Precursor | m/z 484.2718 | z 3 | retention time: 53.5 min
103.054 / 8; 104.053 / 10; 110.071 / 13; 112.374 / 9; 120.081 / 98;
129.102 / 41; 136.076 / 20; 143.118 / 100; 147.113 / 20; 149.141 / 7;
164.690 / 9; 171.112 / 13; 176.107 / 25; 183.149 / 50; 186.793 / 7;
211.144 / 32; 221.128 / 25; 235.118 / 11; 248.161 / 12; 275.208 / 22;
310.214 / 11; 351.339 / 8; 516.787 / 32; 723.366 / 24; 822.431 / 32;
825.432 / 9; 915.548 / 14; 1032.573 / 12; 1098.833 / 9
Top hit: GLFTPIVFDADKK
Probability correct: 99%
Modified residues: none | Molecular formula: C69H107N15O19 | Calculated monoisotopic mass: 1449.7868 Da | Error: +4.7 ppm | Intensity explained: 71% | Bonds covered: 6 of 12 | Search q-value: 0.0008 | Protein's organism: Diaphorina citri | Order taken from the database: G1-L2, F3-T4, P5-I6, F8-D11
Peak assignments:
* 143.12 = a2+
* 120.08 = immonium F
* 183.15 = int PI-CO
* 129.10 = y1-H2O+
* 822.43 = y7+
* 516.79 = y9++
* 211.14 = int PI
* 723.37 = y6+
* 275.21 = y2+
* 147.11 = y1+
* 171.11 = b2+
* 1032.57 = y9+
* 310.21 = int PIV

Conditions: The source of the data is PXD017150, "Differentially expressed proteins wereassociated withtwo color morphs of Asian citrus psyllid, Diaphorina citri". Derived from Diaphorina citri. Digestion: trypsin. Measurements were performed with Q Exactive as the instrument.